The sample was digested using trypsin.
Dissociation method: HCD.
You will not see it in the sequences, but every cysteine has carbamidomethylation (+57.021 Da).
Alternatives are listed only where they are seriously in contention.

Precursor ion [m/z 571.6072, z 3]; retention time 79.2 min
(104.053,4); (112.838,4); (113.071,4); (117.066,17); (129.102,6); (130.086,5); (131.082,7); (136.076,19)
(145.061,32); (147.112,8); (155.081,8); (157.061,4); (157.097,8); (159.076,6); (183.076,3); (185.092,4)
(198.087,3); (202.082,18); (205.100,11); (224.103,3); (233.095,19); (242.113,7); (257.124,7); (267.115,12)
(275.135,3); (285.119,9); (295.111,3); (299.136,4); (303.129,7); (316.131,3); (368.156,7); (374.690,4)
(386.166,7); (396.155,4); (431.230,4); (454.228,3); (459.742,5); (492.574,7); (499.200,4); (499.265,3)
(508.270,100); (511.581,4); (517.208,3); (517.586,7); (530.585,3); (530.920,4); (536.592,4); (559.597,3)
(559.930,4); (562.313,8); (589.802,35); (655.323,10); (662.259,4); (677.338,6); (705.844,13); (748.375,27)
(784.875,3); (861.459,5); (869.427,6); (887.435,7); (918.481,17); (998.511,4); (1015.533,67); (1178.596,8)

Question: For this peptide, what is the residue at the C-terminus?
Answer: Residue: lysine (K).

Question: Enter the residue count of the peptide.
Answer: A total of 16 residues.

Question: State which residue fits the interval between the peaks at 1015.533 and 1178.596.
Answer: The spacing comes out at 163.063. That corresponds to tyrosine (Y), residue mass 163.063.

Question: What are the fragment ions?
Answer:
147.112,y1
562.313,y4
677.338,y5
748.375,y6
374.690,y6²⁺
861.459,y7
431.230,y7²⁺
918.481,y8
459.742,y8²⁺
1015.533,y9
508.270,y9²⁺
1178.596,y10
589.802,y10²⁺
655.323,y11²⁺
705.844,y12²⁺
784.875,y14²⁺
145.061,b2
202.082,b3
303.129,b4
129.102,y1-H2O
130.086,y1-NH3
998.511,y9-NH3
499.265,y9-H2O²⁺
285.119,b4-H2O
386.166,b5-H2O
517.208,b6-H2O
117.066,a2
275.135,a4
131.082,internal GT-CO
155.081,internal PG
159.076,internal GT
205.100,internal TM-CO
233.095,internal TM
267.115,internal MY-CO
295.111,internal MY
396.155,internal TMY
454.228,internal PGIAD
104.053,Imm-M
136.076,Imm-Y

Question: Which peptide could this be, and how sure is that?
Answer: SGGTTMYPGIADRMQK - high

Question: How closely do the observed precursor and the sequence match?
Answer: From the calculated m/z, 571.6080, an error of -1.4 ppm follows.